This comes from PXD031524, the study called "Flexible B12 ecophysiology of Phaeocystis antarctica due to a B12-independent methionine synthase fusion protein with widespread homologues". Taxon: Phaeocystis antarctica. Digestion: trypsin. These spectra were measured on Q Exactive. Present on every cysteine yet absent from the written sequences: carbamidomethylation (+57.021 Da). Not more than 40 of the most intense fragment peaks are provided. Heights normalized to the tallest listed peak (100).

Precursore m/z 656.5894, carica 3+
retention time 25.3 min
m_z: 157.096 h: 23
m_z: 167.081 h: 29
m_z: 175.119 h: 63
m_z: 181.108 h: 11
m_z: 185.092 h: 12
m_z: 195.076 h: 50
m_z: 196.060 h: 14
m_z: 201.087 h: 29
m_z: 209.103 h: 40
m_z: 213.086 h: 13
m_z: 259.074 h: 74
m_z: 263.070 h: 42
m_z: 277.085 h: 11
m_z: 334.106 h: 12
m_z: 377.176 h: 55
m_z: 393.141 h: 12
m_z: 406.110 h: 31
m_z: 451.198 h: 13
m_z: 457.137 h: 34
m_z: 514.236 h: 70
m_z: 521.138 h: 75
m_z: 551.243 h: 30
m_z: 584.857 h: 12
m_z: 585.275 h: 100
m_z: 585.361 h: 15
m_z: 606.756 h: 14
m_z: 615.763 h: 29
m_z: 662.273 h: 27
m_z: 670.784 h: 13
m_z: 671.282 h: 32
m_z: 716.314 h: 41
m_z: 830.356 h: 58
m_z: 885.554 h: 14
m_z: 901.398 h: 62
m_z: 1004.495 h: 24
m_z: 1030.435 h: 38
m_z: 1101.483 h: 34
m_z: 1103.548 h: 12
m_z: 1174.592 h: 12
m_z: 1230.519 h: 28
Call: EM[Oxidation]M[Oxidation]DAQEAEANMAHSDR
Confidence: 0.99
Could also be: none close
Modifications: oxidation on M2 and oxidation on M3; Calculated mass: 1966.7455 Da; Error: +0.4 ppm; Matched intensity: 78%; Bond coverage: 11 of 16; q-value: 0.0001; Precursor neutral mass: 1966.746 Da
Labelled peaks:
175.12 y1
377.18 y3
514.24 y4
585.28 y5
716.31 y6
830.36 y7
901.40 y8
451.20 y8++
1030.44 y9
1101.48 y10
551.24 y10++
1230.52 y11
615.76 y11++
277.09 b2
606.76 y11-H2O++
670.78 y12-H2O++
671.28 y12-NH3++
213.09 b2-CH4SO
259.07 b2-H2O
406.11 b3-H2O
521.14 b4-H2O
181.11 internal-AH-CO
201.09 internal-EA
209.10 internal-AH
263.07 internal-M[Oxidation]D
334.11 internal-M[Oxidation]DA